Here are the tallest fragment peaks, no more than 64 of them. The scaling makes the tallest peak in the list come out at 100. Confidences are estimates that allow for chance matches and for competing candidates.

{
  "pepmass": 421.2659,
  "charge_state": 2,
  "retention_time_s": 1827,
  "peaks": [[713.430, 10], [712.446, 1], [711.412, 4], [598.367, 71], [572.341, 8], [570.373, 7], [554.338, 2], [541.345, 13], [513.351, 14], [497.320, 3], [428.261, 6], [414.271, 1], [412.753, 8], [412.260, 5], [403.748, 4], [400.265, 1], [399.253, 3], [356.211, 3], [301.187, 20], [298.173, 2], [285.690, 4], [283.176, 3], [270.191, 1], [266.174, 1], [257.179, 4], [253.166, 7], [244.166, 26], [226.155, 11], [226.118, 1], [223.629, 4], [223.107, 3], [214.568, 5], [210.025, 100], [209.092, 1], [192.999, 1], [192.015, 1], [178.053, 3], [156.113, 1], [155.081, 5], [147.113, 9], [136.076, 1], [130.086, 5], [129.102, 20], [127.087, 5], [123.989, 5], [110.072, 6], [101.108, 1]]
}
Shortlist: {"IRGTIGPK": "99%"}
Elemental formula: C37H68N12O10
Calculated monoisotopic mass: 840.5181 Da
Mass error: -1.1 ppm
Share of listed intensity explained: 61%
Backbone bonds with an ion: 5 of 7
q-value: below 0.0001
Source protein: Heterogeneous nuclear ribonucleoprotein U-like protein 1 (Hnrnpul1, Q8VDM6)
Location: 410-417
Protein's organism: Mus musculus
Neutral mass: 840.517 Da
Order not fixed by the main ion series: I1-R2, G3-T4
Assigned peaks: imm(K) 101.11; int(GP-CO) 127.09; y1-H2O 129.10; y1-NH3 130.09; y1 147.11; int(GP) 155.08; y2-H2O 226.16; y2 244.17; b2-NH3 253.17; b2 270.19; y3-H2O 283.18; y3 301.19; y7-NH3++ 356.21; a4 400.27; precursor-H2O++ 412.26; precursor-NH3++ 412.75; y4 414.27; b4 428.26; a5 513.35; b5 541.35; a6 570.37; y6 572.34; b6 598.37; y7-NH3 711.41

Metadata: The sample analysed here came from Mus musculus. Recorded for this sample: strain: mHippoE-2; material: hippocampal cell line lysate; extract: RNA pulldown, streptavidin-agarose, biotin elution. enzyme=trypsin. Which instrument? Q Exactive HF.